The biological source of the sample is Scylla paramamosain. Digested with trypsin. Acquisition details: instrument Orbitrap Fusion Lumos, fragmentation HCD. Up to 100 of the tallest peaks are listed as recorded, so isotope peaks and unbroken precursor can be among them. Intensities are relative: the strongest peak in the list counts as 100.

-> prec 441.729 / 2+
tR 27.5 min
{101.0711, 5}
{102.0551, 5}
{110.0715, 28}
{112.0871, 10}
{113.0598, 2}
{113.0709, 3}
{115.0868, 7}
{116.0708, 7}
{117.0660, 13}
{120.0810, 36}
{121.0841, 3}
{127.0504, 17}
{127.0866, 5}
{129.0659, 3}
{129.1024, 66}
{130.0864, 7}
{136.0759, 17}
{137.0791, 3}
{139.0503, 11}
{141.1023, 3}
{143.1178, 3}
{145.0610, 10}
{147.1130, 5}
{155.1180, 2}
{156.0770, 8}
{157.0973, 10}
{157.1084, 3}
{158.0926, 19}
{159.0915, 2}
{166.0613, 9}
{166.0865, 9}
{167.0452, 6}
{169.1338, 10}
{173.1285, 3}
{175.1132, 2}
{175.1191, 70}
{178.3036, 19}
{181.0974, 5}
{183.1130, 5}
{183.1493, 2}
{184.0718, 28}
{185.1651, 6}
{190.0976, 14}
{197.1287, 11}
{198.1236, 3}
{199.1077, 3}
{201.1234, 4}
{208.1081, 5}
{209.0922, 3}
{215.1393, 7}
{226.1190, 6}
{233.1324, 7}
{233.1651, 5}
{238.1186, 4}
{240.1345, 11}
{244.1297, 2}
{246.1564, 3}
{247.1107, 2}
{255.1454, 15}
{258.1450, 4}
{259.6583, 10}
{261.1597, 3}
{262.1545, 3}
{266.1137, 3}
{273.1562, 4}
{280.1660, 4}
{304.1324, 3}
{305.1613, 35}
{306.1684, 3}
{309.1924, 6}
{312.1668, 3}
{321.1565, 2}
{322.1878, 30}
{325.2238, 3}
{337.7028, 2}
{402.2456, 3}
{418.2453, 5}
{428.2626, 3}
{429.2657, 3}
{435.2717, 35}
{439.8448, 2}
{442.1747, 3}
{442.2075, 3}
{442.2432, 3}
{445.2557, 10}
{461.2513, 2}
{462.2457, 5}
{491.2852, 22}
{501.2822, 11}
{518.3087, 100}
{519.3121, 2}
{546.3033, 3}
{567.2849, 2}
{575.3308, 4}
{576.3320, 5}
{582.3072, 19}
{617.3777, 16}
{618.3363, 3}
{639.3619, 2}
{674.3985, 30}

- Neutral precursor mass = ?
  That works out to 881.443 Da: (m/z − 1.00728) × 2.

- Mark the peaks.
  y1 at 175.1191, y2 at 322.1878, y3 at 435.2717, y4 at 582.3072, b2 at 145.0610, y1-H2O at 157.1084, y1-NH3 at 158.0926, y2-NH3 at 305.1613, y3-NH3 at 418.2453, y4-CH4SO at 518.3087, y5-CH4SO at 617.3777, y6-CH4SO at 674.3985, b2-H2O at 127.0504, b3-H2O at 184.0718, a2 at 117.0660, int SGV-H2O at 226.1190, int SGV at 244.1297, int GVM(+15.99) at 304.1324, immonium R-NH3 at 112.0871, immonium F at 120.0810, immonium F isotope at 121.0841, y4-CH4SO isotope at 519.3121

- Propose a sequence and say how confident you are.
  {"GSGVM(+15.99)IFR": "98%"}

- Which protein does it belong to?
  Persulfide dioxygenase ETHE1, mitochondrial (O3P69_005751, A0AAW0UA82), residues 66 to 73.

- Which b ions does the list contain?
  b2.

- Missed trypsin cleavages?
  There are none.

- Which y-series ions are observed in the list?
  y1, y2, y3 and y4.